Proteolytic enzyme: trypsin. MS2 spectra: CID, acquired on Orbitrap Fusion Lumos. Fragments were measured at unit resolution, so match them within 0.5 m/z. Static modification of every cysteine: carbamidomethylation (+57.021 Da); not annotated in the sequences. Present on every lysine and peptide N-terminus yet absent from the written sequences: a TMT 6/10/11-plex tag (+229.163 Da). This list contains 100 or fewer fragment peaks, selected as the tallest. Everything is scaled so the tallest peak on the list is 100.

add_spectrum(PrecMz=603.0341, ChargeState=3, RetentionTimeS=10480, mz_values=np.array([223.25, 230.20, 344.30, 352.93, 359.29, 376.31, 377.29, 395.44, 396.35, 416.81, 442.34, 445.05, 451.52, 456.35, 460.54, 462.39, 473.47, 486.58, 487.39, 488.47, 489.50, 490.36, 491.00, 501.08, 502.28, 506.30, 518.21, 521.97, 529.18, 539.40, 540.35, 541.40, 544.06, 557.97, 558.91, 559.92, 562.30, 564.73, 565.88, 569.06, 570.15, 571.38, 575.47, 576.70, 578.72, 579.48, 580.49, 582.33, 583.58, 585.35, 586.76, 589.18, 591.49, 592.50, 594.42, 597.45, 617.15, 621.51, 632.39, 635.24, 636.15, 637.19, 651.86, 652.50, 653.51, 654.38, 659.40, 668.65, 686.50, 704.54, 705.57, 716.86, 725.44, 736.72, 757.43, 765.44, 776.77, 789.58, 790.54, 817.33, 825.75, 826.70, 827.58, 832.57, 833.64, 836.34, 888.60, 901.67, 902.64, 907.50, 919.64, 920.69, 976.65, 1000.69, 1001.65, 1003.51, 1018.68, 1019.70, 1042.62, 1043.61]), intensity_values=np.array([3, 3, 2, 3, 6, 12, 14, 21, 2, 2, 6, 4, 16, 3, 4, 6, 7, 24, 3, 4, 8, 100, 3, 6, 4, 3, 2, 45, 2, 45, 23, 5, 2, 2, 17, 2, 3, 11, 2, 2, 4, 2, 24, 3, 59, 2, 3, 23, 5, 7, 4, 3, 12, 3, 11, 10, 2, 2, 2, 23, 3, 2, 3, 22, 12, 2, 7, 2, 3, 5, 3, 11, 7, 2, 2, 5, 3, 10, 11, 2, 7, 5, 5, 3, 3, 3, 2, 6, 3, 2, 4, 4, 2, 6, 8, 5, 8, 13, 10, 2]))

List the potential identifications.
FTLLQSVHIYK
Confidence: 0.95

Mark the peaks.
376.31 [y1+] | 539.40 [y2+] | 652.50 [y3+] | 789.58 [y4+] | 395.44 [y4++] | 888.60 [y5+] | 488.47 [y6++] | 377.29 [b1+] | 591.49 [b3+] | 704.54 [b4+] | 832.57 [b5+] | 919.64 [b6+] | 1018.68 [b7+] | 578.72 [b8++] | 635.24 [b9++] | 716.86 [b10++] | 359.29 [y1-NH3+] | 686.50 [b4-H2O+] | 451.52 [b6-H2O++] | 1000.69 [b7-H2O+] | 597.45 [parent-H2O+++] | 592.50 [b3+ isotope] | 653.51 [y3+ isotope] | 705.57 [b4+ isotope]